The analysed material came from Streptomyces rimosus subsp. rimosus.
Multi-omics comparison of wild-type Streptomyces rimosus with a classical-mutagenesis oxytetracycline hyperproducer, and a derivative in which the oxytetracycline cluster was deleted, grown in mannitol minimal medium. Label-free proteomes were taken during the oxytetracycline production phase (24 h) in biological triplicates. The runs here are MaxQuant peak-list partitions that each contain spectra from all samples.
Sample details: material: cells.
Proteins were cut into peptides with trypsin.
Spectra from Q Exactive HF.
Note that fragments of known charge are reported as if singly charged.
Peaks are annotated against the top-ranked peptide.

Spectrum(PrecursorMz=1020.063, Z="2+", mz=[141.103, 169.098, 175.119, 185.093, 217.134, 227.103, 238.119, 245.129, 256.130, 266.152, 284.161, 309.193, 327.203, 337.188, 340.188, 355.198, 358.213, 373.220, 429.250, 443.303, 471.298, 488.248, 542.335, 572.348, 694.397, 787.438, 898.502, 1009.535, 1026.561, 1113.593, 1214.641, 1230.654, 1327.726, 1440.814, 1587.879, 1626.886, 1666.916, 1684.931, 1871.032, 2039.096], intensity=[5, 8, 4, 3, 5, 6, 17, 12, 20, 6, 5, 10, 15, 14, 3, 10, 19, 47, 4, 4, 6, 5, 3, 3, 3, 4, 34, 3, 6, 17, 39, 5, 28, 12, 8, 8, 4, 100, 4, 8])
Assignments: 141.103 -> a2, 169.098 -> b2, 175.119 -> y1, 185.093 -> internal-PS, 217.134 -> internal-PF-CO, 238.119 -> b3-H2O, 245.129 -> internal-PF, 256.130 -> b3, 266.152 -> internal-PSV-H2O, 284.161 -> internal-PSV, 327.203 -> a4, 337.188 -> b4-H2O, 355.198 -> b4, 358.213 -> internal-PFL, 373.220 -> y3, 471.298 -> internal-PFLI, 488.248 -> y4, 572.348 -> internal-PFLIT, 694.397 -> b7-H2O, 898.502 -> y8, 1009.535 -> y9-NH3, 1026.561 -> y9, 1113.593 -> y10, 1214.641 -> y11, 1327.726 -> y12, 1440.814 -> y13, 1587.879 -> y14, 1666.916 -> b16, 1684.931 -> y15, 1871.032 -> y17
Assignment: APSVPFLITSQPSLIDPTR - 99%
Modifications: none
Formula: C93H151N23O28
Theoretical neutral mass: 2038.1099 Da
Intensity explained: 90%
Cleavages seen: 13 of 18
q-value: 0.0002
Species: Streptomyces rimosus